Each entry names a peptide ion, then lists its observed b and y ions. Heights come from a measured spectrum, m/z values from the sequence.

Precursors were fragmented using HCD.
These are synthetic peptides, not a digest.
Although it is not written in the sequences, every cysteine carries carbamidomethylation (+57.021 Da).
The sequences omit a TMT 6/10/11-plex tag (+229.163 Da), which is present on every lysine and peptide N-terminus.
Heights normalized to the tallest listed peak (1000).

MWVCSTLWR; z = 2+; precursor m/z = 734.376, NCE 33
175.119 [740] y1;
361.211 [810] b1;
547.290 [320] b2;
575.330 [110] y4;
646.358 [330] b3;
662.362 [140] y5;
806.389 [140] b4;
822.393 [340] y6;
921.461 [380] y7;
994.469 [390] b6;
1107.540 [1000] y8;
1293.632 [150] b8

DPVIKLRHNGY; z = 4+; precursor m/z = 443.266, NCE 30
182.081 [530] y1;
239.103 [80] y2;
345.197 [1000] b1;
353.146 [40] y3;
427.620 [260] b7³⁺;
442.250 [450] b2;
473.306 [640] b8³⁺;
475.956 [330] y10³⁺;
506.334 [170] b5²⁺;
511.321 [430] b9³⁺;
530.328 [890] b10³⁺;
541.318 [420] b3;
558.827 [330] y7²⁺;
615.369 [390] y8²⁺;
640.926 [80] b7²⁺;
664.904 [40] y9²⁺;
713.430 [40] y10²⁺;
759.390 [60] y6

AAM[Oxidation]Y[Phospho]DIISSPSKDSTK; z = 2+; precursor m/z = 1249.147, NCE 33
301.207 [360] b1;
372.244 [260] b2;
376.276 [340] y1;
477.323 [60] y2;
519.280 [70] b3;
564.355 [1000] y3;
679.382 [180] y4;
810.982 [130] y11²⁺;
877.336 [410] b5;
967.473 [240] b13²⁺;
990.421 [190] b6;
1036.640 [110] y5;
1103.505 [320] b7;
1220.725 [760] y7;
1307.757 [280] y8;
1394.789 [540] y9;
1507.873 [190] y10;
1620.957 [270] y11;
1933.938 [90] b13

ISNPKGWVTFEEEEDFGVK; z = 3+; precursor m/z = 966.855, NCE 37
343.254 [380] b1;
376.276 [1000] y1;
430.286 [350] b2;
475.344 [170] y2;
499.824 [160] b5²⁺;
528.334 [150] b6²⁺;
532.366 [490] y3;
544.329 [310] b3;
621.374 [570] b7²⁺;
670.908 [500] b8²⁺;
679.434 [700] y4;
721.432 [360] b9²⁺;
794.461 [240] y5;
794.966 [160] b10²⁺;
859.488 [300] b11²⁺;
923.504 [230] y6;
924.009 [160] b12²⁺;
988.530 [130] b13²⁺;
998.640 [50] b5;
1052.546 [120] y7;
1053.051 [70] b14²⁺;
1110.565 [180] b15²⁺;
1178.117 [100] y16²⁺;
1181.589 [70] y8;
1278.655 [60] y18²⁺;
1310.631 [60] y9;
1558.747 [90] y11

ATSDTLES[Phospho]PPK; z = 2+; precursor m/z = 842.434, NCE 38
301.207 [260] b1;
376.276 [660] y1;
402.255 [160] b2;
473.328 [410] y2;
489.287 [70] b3;
570.381 [1000] y3;
604.314 [630] b4;
705.362 [310] b5;
818.446 [240] b6;
947.488 [160] b7

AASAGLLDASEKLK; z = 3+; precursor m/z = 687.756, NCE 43
301.207 [990] b1;
372.244 [620] b2;
376.276 [870] y1;
423.812 [210] y3²⁺;
459.276 [600] b3;
488.334 [50] y4²⁺;
489.360 [440] y2;
530.314 [350] b4;
531.850 [110] y5²⁺;
567.368 [590] y6²⁺;
587.335 [1000] b5;
624.882 [70] y7²⁺;
681.424 [40] y8²⁺;
700.419 [510] b6;
737.966 [30] y9²⁺;
766.477 [80] y10²⁺;
786.953 [70] b12²⁺;
801.995 [50] y11²⁺;
813.503 [140] b7;
843.496 [30] b13²⁺;
845.511 [50] y12²⁺;
881.030 [40] y13²⁺;
928.530 [400] b8;
999.567 [80] b9;
1062.692 [80] y5;
1086.599 [40] b10;
1133.729 [80] y6;
1215.642 [30] b11;
1248.756 [90] y7;
1361.840 [60] y8

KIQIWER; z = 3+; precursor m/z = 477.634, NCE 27
175.119 [740] y1;
294.218 [200] b1²⁺;
304.162 [20] y2;
350.760 [140] b2²⁺;
414.789 [280] b3²⁺;
471.331 [590] b4²⁺;
490.241 [50] y3;
564.371 [380] b5²⁺;
603.325 [90] y4;
628.892 [1000] b6²⁺;
731.383 [60] y5;
844.468 [60] y6

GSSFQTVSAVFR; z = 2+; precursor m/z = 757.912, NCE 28
175.119 [1000] y1;
287.192 [260] b1;
322.187 [170] y2;
374.224 [330] b2;
421.256 [70] y3;
461.256 [270] b3;
492.293 [130] y4;
579.325 [280] y5;
608.324 [250] b4;
678.393 [170] y6;
736.383 [860] b5;
779.441 [240] y7;
837.430 [280] b6;
907.500 [160] y8;
936.499 [270] b7;
1023.531 [160] b8;
1054.568 [150] y9;
1094.568 [260] b9;
1141.600 [150] y10;
1193.636 [360] b10;
1228.632 [130] y11;
1340.705 [300] b11

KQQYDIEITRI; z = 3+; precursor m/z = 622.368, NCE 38
132.102 [40] y1;
288.203 [40] y2;
294.218 [140] b1²⁺;
358.247 [150] b2²⁺;
389.251 [120] y3;
422.276 [290] b3²⁺;
502.335 [150] y4;
503.808 [80] b4²⁺;
561.321 [1000] b5²⁺;
587.428 [50] b1;
617.863 [250] b6²⁺;
631.377 [220] y5;
682.385 [590] b7²⁺;
715.487 [20] b2;
738.927 [110] b8²⁺;
744.461 [230] y6;
789.451 [70] b9²⁺;
859.488 [80] y7;
1022.552 [50] y8;
1121.635 [10] b5;
1150.610 [20] y9;
1278.669 [30] y10

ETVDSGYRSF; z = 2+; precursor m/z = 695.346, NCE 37
166.086 [100] y1;
253.118 [130] y2;
359.213 [300] b1;
409.219 [40] y3;
460.260 [200] b2;
559.329 [150] b3;
569.291 [400] b8²⁺;
572.283 [20] y4;
612.807 [90] b9²⁺;
629.304 [50] y5;
674.356 [880] b4;
716.336 [1000] y6;
761.388 [110] b5;
818.409 [350] b6;
831.363 [80] y7;
930.432 [50] y8;
981.473 [110] b7;
1031.479 [160] y9

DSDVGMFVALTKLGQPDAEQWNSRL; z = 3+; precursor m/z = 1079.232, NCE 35
345.197 [380] b1;
375.235 [80] y3;
432.229 [80] b2;
489.278 [80] y4;
547.256 [1000] b3;
646.325 [230] b4;
675.357 [150] y5;
703.346 [320] b5;
803.416 [240] y6;
834.386 [430] b6;
861.979 [700] b12²⁺;
918.521 [520] b13²⁺;
936.002 [140] y14²⁺;
947.031 [310] b14²⁺;
981.455 [400] b7;
986.526 [160] y15²⁺;
1003.496 [890] y8;
1011.061 [990] b15²⁺;
1043.068 [170] y16²⁺;
1078.587 [390] y17²⁺;
1117.101 [520] b17²⁺;
1118.522 [50] y9;
1128.121 [140] y18²⁺;
1151.560 [260] b9;
1201.655 [120] y19²⁺;
1215.575 [670] y10;
1217.140 [180] b19²⁺;
1264.645 [100] b10;
1267.175 [70] y20²⁺;
1281.170 [90] b20²⁺;
1295.686 [120] y21²⁺;
1343.634 [90] y11;
1345.220 [140] y22²⁺;
1400.655 [490] y12;
1446.250 [70] y24²⁺;
1513.739 [170] y13